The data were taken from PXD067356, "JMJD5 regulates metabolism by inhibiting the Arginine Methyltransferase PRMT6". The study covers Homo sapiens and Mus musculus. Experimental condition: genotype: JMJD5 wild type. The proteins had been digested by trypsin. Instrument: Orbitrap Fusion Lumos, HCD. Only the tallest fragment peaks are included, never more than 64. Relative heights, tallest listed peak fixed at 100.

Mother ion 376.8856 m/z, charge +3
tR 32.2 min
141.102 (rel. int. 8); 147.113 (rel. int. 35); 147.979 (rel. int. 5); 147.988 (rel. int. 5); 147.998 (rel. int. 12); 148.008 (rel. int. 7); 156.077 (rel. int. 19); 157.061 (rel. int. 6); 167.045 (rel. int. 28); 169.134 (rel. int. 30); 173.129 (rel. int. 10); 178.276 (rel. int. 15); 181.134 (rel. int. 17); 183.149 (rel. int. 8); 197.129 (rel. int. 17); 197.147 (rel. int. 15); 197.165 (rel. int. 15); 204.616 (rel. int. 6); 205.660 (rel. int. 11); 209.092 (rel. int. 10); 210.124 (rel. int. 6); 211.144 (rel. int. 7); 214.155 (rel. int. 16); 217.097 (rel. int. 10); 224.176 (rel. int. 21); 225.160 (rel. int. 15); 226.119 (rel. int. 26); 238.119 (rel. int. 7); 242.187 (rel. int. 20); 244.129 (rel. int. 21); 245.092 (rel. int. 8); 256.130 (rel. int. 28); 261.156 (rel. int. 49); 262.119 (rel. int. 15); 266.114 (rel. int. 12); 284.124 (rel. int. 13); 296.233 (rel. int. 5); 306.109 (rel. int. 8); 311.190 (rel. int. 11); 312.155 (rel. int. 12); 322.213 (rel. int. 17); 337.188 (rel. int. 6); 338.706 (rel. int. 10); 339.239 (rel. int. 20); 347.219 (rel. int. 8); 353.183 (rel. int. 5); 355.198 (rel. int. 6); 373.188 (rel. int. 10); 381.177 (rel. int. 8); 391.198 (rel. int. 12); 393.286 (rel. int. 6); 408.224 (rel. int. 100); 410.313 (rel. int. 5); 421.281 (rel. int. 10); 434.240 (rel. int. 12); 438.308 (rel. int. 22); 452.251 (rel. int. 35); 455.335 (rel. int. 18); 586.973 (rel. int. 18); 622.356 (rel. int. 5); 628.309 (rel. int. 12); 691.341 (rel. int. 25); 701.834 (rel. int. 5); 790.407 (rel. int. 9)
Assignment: KLPVDS(-h2o)VFNK (60%); or KLPVD(-h2o)SVFNK (30%)
Precursor neutral mass: 1127.635 Da
Explained peaks (first sequence): 147.113 = y1 | 261.156 = y2 | 408.224 = y3 | 204.616 = y3^2+ | 691.341 = y6 | 790.407 = y7 | 242.187 = b2 | 339.239 = b3 | 438.308 = b4 | 622.356 = b6 | 244.129 = y2-NH3 | 391.198 = y3-NH3 | 224.176 = b2-H2O | 225.160 = b2-NH3 | 322.213 = b3-NH3 | 421.281 = b4-NH3 | 211.144 = b4-NH3^2+ | 410.313 = a4 | 169.134 = int PV-CO | 197.129 = int PV | 262.119 = int FN | 266.114 = int VDS(-h2o)-H2O | 284.124 = int VDS(-h2o) | 312.155 = int PVD | 381.177 = int PVDS(-h2o)